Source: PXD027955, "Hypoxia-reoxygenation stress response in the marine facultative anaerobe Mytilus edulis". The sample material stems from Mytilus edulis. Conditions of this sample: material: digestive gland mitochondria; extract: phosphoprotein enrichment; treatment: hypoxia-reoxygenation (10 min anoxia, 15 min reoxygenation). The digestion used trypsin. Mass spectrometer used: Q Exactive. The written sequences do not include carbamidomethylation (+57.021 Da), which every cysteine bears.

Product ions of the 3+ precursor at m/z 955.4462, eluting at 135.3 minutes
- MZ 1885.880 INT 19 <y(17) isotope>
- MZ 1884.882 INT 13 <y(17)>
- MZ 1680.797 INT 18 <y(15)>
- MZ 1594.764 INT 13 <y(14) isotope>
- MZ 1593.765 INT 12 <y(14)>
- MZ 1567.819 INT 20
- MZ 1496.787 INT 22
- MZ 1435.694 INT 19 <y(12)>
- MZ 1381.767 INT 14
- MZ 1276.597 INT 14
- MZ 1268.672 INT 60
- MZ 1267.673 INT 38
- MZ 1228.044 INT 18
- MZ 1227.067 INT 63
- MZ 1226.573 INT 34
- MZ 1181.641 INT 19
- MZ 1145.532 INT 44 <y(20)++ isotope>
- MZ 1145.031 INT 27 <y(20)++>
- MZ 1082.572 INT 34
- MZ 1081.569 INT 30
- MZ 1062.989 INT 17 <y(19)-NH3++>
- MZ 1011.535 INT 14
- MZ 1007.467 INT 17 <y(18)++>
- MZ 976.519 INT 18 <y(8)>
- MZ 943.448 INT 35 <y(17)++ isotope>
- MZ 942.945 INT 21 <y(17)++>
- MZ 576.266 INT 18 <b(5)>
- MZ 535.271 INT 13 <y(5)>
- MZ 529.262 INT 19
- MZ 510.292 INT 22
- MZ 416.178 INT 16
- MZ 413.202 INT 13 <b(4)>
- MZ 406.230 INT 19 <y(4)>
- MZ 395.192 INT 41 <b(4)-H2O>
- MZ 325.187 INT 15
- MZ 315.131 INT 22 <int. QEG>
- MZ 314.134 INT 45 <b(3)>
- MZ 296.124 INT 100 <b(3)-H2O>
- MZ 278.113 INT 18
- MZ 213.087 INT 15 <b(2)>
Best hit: DPTVYFQEGFSSAGWTDRWVESTAK
Confidence: 0.99
Mods: none
Theoretical neutral mass: 2863.3089 Da
Mass error: +2.7 ppm
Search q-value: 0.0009
Precursor neutral mass: 2863.317 Da
Order not shown by the fragments: D1-P2, F6-Q7, G9-F10, S12-A13, G14-D17, R18-V20, S22-K25